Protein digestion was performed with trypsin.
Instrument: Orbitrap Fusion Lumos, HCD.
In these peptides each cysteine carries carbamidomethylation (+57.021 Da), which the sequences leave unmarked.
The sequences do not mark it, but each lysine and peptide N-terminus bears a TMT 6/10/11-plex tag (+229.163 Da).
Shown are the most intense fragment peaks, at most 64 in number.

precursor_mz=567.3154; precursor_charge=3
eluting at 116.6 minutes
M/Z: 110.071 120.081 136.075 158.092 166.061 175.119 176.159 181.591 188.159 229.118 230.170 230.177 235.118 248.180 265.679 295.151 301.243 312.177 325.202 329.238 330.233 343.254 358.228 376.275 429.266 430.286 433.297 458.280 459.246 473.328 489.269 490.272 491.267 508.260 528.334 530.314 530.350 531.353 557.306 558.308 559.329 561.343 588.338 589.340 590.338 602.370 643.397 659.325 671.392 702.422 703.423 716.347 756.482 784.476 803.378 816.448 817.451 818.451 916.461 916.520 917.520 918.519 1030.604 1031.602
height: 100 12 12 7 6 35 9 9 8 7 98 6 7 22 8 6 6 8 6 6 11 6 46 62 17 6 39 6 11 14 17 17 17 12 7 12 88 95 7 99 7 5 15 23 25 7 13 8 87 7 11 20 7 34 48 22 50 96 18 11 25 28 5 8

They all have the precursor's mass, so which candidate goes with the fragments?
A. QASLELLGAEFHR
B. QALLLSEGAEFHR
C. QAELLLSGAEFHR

Pick C, QAELLLSGAEFHR. Matching b and y ions: 7 for A, 7 for B and 12 for C.

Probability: 0.99
Explained peaks: 110.071: imm H, 120.081: imm F, 158.092: y1-NH3, 175.119: y1, 230.170: tag ion, 295.151: y2-NH3, 312.177: y2, 330.233: a1, 358.228: b1, 429.266: b2, 459.246: y3, 530.314: a3, 558.308: b3, 643.397: a4, 659.325: y5, 671.392: b4, 716.347: y6, 756.482: a5, 784.476: b5, 803.378: y7, 916.461: y8